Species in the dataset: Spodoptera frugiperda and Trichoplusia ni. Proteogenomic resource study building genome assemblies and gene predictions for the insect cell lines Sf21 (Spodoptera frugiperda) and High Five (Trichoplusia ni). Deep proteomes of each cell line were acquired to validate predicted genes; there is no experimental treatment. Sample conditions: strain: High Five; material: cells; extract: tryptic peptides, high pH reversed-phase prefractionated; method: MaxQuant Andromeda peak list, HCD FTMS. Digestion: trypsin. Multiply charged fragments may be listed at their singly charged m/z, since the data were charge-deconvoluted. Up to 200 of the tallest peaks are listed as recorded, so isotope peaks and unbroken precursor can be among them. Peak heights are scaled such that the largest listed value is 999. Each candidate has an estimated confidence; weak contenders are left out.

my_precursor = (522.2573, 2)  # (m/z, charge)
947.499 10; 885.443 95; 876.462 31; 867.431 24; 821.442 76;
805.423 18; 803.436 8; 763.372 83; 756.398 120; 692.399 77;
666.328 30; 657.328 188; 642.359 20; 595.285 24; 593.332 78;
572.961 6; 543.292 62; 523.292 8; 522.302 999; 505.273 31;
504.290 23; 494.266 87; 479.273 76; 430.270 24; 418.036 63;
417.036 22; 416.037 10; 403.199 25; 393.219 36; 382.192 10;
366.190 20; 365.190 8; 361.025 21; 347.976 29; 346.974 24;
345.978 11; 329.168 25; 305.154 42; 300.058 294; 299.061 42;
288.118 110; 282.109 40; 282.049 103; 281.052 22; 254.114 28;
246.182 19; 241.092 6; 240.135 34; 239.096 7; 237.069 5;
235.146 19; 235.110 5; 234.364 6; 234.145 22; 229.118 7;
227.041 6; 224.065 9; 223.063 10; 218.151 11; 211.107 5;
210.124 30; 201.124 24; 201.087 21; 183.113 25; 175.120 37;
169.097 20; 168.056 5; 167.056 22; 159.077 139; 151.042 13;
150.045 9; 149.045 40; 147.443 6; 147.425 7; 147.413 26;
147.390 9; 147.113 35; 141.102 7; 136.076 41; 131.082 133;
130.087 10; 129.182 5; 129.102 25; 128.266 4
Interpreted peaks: 147.113 = y_1 +K, 246.182 = y_2 +V, 393.219 = y_3 +M(ox), 494.266 = y_4 +T, 657.328 = y_5 +Y, 329.168 = y_5^2, 756.398 = y_6 +V, 885.443 = y_7 +E, 159.077 = b_2 +SA, 288.118 = b_3 +E, 129.102 = y_1-H2O, 130.087 = y_1-NH3, 430.270 = y_4-CH4SO, 593.332 = y_5-CH4SO, 692.399 = y_6-CH4SO, 821.442 = y_7-CH4SO, 867.431 = y_7-H2O, 131.082 = a_2, 136.076 = imm Y
Peptide matches:
* SAEVYTM(ox)VK (firm, 99%)
Modifications: oxidation on M7 | Theoretical neutral mass: 1042.5005 Da | Precursor mass error: -0.4 ppm | Matched intensity: 33% | Neutral mass: 1042.500 Da